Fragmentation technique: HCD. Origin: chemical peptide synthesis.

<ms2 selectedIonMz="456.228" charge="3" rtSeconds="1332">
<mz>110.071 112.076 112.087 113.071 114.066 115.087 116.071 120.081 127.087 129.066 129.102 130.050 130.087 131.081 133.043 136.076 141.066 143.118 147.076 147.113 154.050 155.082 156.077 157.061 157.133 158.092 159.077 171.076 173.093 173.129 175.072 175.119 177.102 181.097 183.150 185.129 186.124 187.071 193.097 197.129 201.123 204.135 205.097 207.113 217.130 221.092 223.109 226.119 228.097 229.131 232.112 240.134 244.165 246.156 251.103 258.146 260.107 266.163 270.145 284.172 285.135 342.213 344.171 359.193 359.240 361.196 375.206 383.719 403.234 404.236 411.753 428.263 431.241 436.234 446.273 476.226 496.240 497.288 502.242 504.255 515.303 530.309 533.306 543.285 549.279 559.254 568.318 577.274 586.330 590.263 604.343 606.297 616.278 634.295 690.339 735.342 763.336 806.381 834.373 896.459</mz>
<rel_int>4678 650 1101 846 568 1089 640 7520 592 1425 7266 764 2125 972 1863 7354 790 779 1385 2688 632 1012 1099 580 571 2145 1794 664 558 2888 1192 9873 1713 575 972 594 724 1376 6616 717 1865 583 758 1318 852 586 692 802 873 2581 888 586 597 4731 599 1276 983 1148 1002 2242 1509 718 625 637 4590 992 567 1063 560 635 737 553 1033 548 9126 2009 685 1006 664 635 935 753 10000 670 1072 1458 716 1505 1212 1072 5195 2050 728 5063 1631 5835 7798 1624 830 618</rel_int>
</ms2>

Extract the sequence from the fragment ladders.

The precursor sits at m/z 456.228 with charge 3+, so the neutral mass is 1365.662 Da.

Beginning at water plus a proton (19.018), read the y ions from the C-terminus:
y1 175.119: +156.101 = R
y2 246.156: +71.037 = A
y3 359.240: +113.084 = L/I
y4 446.273: +87.033 = S
y5 533.306: +87.033 = S
y6 604.343: +71.037 = A
The last y ion falls 762.33 short of MH+, which corresponds to a stretch that the mass alone does not identify

For the b series, read from the N-terminus and start from a proton (1.007):
b2 205.097: +204.090 = maybe F + G; order not shown
b3 361.196: +156.099 = R
b4 476.226: +115.030 = D
b5 577.274: +101.048 = T
b6 634.295: +57.021 = G
b7 763.336: +129.041 = E
b8 834.373: +71.037 = A

Reading, N- to C-terminus: {204.090}RDTGEASSLAR (unresolved stretches are given as masses). L = Leu or Ile.

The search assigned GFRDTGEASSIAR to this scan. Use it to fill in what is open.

GF weighs 204.090, for the gap of 204.090.
Total: 1365.664 Da calculated, 1365.662 Da from the precursor.

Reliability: firm
Fragment annotation:
112.09	R-NH3 immonium
120.08	F immonium
131.08	int TG-CO
141.07	int TG-H2O
147.08	int SS-CO
157.06	int SS-H2O
157.13	int IA-CO
158.09	y(1)-NH3
159.08	int TG
173.13	int SI-CO
175.07	int SS
175.12	y(1)
177.10	a(2)
185.13	int IA
187.07	int GE
201.12	int SI
205.10	b(2)
229.13	y(2)-NH3
246.16	y(2)
342.21	y(3)-NH3
344.17	b(3)-NH3
359.19	int ASSI
359.24	y(3)
361.20	b(3)
428.26	y(4)-H2O
446.27	y(4)
476.23	b(4)
533.31	y(5)
549.28	a(5)
577.27	b(5)
586.33	y(6)-H2O
604.34	y(6)
606.30	a(6)
616.28	b(6)-H2O
634.30	b(6)
735.34	a(7)
763.34	b(7)
806.38	a(8)
834.37	b(8)